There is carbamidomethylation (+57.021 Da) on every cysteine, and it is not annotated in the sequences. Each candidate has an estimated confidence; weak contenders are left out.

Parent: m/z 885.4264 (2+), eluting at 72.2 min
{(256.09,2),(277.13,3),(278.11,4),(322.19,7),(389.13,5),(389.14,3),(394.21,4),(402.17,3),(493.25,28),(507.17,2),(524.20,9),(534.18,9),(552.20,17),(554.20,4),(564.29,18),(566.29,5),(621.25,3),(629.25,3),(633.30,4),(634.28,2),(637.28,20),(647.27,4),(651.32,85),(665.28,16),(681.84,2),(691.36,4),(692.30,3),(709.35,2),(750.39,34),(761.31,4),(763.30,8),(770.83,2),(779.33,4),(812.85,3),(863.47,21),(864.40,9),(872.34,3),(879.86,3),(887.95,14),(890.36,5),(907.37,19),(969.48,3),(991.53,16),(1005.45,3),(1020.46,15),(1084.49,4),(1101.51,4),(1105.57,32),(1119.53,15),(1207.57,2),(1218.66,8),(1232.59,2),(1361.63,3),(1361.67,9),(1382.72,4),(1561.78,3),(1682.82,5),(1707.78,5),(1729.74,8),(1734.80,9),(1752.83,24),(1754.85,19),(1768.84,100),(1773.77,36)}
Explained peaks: y2 +FR = 322.19; y4 +GN = 493.25; y5 +A = 564.29; y6 +S = 651.32; y7 +V = 750.39; y8 +L = 863.47; y9 +Q = 991.53; y10 +N = 1105.57; y11 +I = 1218.66; y12(2+) +Y = 691.36; y15 +EGD = 1682.82; b4 = 389.13; b5 +Y = 552.20; b6 +I = 665.28; b7 +N = 779.33; b8 +Q = 907.37; b9 +L = 1020.46; b10 +V = 1119.53; y6-H2O = 633.30; y6-NH3 = 634.28; b5-H2O = 534.18; b6-H2O = 647.27; b7-H2O = 761.31; b8-NH3 = 890.36; b10-H2O = 1101.51; a5 = 524.20; a6 = 637.28
Candidate peptides:
1. SEGDYINQLVSAGNFR, almost certain
Mods: none
Chemical formula: C76H116N22O27
Explained intensity: 56%
Backbone bonds with an ion: 11 of 15
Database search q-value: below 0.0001
Source protein: Putative porin (SAMN05444388_11364, A0A1M5UA42)
Stretches of unproven order: E2-D4, G13-N14, F15-R16

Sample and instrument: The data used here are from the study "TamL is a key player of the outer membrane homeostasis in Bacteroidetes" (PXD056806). The sample was obtained from Flavobacterium johnsoniae. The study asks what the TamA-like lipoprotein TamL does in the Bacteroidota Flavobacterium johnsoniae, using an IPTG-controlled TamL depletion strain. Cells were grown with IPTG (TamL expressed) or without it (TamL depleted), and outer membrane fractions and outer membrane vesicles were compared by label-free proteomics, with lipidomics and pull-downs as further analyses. The digestion used trypsin. Data acquired on timsTOF Pro.